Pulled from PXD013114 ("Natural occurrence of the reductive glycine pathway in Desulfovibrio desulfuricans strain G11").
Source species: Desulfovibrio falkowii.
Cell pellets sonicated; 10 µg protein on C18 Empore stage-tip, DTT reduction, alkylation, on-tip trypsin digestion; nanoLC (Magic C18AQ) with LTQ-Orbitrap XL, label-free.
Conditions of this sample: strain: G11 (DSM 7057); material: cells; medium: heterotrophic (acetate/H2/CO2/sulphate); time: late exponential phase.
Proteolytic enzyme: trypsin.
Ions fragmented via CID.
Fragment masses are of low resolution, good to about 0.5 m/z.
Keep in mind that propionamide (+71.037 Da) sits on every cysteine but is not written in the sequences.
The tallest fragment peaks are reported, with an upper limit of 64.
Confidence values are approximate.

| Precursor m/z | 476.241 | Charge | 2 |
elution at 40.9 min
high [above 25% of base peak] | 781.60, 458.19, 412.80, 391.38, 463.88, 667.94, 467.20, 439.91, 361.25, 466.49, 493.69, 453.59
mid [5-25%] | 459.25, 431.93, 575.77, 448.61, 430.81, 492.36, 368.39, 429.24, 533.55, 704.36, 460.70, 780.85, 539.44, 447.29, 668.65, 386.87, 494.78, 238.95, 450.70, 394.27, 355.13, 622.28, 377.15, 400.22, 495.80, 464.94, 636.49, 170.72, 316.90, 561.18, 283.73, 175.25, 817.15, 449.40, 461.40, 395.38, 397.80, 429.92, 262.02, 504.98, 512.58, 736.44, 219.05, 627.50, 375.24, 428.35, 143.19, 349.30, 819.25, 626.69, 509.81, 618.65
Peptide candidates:
* GILEYNDK | 95%
Modified residues: none
Elemental formula: C42H66N10O15
Share of listed intensity explained: 23%
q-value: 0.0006
Protein: Glyceraldehyde-3-phosphate dehydrogenase (gap_1, A0ABQ0EB85)
Location: 274-281
Species: Desulfovibrio falkowii
Measured neutral mass: 950.467 Da
Order not fixed by the main ion series: G1-I2, E4-N6, D7-K8
Assignments: 262.02 y2 +DK; 667.94 y5 +EYN; 781.60 y6 +L; 391.38 y6^2; 143.19 a2; 467.20 precursor-H2O^2